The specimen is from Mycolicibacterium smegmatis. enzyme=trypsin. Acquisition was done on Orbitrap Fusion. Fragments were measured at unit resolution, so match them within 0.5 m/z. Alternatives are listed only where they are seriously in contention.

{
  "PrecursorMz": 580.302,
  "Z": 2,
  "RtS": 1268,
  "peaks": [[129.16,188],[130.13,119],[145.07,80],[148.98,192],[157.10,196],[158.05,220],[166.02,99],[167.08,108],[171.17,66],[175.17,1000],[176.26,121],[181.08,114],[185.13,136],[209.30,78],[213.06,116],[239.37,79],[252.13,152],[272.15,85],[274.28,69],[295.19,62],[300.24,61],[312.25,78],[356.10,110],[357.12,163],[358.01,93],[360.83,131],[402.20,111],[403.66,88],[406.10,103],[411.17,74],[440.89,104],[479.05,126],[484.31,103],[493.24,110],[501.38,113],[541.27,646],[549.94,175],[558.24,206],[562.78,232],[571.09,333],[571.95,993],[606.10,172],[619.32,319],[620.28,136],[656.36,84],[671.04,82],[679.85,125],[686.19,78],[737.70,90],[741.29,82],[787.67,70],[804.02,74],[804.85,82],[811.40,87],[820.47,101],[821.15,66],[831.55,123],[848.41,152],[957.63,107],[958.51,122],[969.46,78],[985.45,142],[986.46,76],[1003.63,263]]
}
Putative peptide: RTVFDTQHR, 99%
Modified residues: none | Elemental formula: C49H78N18O15 | Bond coverage: 7 of 8 | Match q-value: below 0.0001 | Source protein: Phosphoenolpyruvate carboxylase (ppc, A0QWX4) | Position in protein: 168-176 | Order not fixed by the main ion series: T2-V3
Assignments: {"129.16": "a1", "157.10": "y1-H2O", "158.05": "y1-NH3", "175.17": "y1", "295.19": "y2-NH3", "312.25": "y2", "357.12": "b3", "360.83": "b6 2+", "402.20": "y6 2+", "493.24": "b8 2+ or y8-H2O 2+", "541.27": "y4", "571.09": "p-H2O 2+", "619.32": "b5", "620.28": "b5 isotope", "656.36": "y5", "820.47": "a7", "848.41": "b7", "985.45": "b8", "1003.63": "y8"}